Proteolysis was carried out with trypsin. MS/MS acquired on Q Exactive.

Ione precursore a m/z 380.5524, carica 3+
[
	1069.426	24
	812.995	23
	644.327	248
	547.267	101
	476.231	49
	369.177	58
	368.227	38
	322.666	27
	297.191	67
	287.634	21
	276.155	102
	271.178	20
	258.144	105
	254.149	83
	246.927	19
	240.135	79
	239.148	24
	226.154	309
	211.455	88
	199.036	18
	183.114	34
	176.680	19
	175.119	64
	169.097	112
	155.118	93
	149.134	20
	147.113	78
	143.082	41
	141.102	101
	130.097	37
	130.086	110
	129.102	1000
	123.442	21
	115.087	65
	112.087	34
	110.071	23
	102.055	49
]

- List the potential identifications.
  KAAPKPAAEEK
Est. probability: 0.99

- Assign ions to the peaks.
  129.102  y(1)-H2O
644.327  y(6)
130.086  y(1)-NH3
258.144  y(2)-H2O
276.155  y(2)
547.267  y(5)
254.149  b(3)-NH3
240.135  internal AAP
147.113  y(1)
297.191  b(6)++
369.177  internal PAAE
102.055  imm E
476.231  y(4)
368.227  b(4)
183.114  b(2)-NH3
322.666  y(6)++
271.178  b(3)

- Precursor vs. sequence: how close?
  The error is +0.7 ppm, given a calculated m/z of 380.5522.